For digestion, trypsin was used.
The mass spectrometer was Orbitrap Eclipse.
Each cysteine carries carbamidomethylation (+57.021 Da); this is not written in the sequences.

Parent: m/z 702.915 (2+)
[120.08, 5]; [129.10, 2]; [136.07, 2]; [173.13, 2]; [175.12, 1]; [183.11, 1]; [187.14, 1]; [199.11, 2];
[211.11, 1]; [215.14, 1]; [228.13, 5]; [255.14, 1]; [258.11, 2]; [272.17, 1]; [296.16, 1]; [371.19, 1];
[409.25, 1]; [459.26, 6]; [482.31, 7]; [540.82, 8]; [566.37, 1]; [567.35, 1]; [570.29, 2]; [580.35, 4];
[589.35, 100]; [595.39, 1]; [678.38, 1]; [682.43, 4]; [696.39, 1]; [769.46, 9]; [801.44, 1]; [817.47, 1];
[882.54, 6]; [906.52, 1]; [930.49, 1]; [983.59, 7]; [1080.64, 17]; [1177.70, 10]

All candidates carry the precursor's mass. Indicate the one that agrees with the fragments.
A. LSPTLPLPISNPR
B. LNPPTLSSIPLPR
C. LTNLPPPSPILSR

Result: B, LNPPTLSSIPLPR.

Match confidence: 0.99
Ions assigned:
589.35 → y11++
1080.64 → y10+
1177.70 → y11+
769.46 → y7+
540.82 → y10++
482.31 → y4+
983.59 → y9+
882.54 → y8+
228.13 → b2+
580.35 → y11-H2O++
682.43 → y6+
199.11 → internal PT
296.16 → internal PPT
255.14 → y2-NH3+
211.11 → b2-NH3+
175.12 → y1+
187.14 → internal TL-CO
595.39 → y5+
272.17 → y2+
409.25 → internal PPTL
215.14 → internal TL